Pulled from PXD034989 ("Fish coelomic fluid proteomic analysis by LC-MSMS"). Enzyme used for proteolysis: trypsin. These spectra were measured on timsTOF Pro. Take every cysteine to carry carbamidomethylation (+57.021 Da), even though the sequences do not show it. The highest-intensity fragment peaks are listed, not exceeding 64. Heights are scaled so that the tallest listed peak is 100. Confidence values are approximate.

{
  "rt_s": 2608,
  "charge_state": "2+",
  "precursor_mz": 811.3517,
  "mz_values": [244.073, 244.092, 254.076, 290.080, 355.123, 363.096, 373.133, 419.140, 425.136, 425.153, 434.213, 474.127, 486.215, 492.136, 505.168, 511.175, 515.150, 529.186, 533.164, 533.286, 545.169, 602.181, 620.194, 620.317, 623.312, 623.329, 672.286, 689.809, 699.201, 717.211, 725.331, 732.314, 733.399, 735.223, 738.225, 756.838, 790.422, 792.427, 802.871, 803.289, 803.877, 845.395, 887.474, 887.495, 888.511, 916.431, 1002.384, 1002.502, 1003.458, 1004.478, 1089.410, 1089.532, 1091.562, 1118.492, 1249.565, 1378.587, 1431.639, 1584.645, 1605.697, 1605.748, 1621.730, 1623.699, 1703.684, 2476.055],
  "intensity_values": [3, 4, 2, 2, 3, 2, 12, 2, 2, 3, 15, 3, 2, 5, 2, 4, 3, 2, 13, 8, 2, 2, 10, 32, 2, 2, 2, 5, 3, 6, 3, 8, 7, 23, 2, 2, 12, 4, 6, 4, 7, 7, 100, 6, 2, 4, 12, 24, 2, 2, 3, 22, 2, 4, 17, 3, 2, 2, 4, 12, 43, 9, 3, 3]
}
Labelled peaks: b3 244.092; int EC 290.080; b4-18 355.123; int CSD 363.096; b4 373.133; y3 434.213; int ECSD 492.136; a5 505.168; b5-18 515.150; b5 533.164; y4 533.286; b6-18 602.181; b6 620.194; y5 620.317; y12^2 689.809; b7-18 717.211; y13^2 725.331; y6 733.399; b7 735.223; y7 790.422; y8 887.474; b10 1002.384; y9 1002.502; b11 1089.410; y10 1089.532; y11 1249.565; y13-18 1431.639
Top candidate: DGAECSDPGLSVCVR [0.99]
Elemental formula: C63H104N20O26S2
Intensity explained: 67%
Neutral mass: 1620.689 Da
Residues whose order the peaks leave open: D1-G2, C13-R15